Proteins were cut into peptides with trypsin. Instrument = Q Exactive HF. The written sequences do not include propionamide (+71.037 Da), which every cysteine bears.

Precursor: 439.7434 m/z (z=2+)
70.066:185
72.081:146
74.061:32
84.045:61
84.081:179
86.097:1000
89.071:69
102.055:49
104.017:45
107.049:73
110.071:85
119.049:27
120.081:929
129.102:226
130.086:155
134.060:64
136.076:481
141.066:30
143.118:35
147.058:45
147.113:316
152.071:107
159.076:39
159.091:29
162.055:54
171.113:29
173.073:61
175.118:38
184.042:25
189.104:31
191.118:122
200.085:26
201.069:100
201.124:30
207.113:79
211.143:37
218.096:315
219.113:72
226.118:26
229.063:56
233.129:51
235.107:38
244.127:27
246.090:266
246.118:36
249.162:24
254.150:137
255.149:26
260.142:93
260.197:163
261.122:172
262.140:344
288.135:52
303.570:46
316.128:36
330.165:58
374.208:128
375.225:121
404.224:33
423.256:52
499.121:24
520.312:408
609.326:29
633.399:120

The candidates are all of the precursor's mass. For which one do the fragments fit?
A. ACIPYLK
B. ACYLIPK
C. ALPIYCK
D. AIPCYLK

The peptide is ACIPYLK (A). Matched b and y ions: 7 for A, 4 for B, 2 for C and 4 for D.

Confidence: 0.99
Ions assigned:
ion	m/z
imm L/I	86.097
imm Y	136.076
y4	520.312
y1	147.113
a2	218.096
b2	246.090
y1-H2O	129.102
imm P	70.066
imm K-NH3	84.081
int(PY)	261.122
y2	260.197
y1-NH3	130.086
int(IPY)	374.208
y5	633.399
int(CI-CO)	260.142
y3	423.256
int(CI)	288.135
int(PY-CO)	233.129
int(IP)	211.143
y6++	404.224